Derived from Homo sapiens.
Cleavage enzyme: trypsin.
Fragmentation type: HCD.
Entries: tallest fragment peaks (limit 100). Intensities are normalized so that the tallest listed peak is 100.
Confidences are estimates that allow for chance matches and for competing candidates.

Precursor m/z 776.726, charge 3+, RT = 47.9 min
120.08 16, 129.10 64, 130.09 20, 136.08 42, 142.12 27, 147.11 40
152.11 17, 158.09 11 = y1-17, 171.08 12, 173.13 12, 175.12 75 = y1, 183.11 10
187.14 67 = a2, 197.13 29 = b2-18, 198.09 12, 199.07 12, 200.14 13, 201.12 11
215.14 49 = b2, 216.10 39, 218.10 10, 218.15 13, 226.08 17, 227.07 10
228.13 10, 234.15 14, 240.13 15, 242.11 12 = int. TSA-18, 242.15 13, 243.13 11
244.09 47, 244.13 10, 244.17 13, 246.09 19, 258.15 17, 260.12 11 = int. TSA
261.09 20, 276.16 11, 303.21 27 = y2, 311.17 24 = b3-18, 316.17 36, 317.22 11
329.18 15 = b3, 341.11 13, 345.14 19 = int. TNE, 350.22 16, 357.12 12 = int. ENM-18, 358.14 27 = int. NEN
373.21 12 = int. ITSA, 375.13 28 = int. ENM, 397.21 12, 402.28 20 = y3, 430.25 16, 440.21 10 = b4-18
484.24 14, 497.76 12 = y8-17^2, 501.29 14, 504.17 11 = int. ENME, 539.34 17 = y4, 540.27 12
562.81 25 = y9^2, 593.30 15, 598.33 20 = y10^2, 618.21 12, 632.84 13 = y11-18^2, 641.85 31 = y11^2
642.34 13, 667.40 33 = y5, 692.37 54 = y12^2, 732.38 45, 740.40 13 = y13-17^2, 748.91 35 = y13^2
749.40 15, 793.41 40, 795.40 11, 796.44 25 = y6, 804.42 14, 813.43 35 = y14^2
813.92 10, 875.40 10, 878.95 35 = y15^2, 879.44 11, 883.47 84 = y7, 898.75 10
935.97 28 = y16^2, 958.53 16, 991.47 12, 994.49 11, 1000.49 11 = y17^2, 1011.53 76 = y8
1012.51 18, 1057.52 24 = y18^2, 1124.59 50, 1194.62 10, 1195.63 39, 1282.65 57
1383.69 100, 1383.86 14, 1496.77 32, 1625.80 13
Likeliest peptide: LTNENMEITSALQSEQHVKR
Certainty: high
Chemical formula: C96H162N30O35S | Monoisotopic mass: 2327.1540 Da | Matched intensity: 44% | Backbone bonds with an ion: 18 of 19 | Protein: Golgin subfamily A member 2 (GOLGA2, Q08379) | Protein's organism: Homo sapiens | Residues whose order the peaks leave open: L1-T2
Apparently also in the isolation window: VIHVVTSEM(ox)DNYEPGVYTEK [z=3] - y1 147.11, y2 276.16, b3 350.22, y4 540.27, y7 793.41, b9 1012.51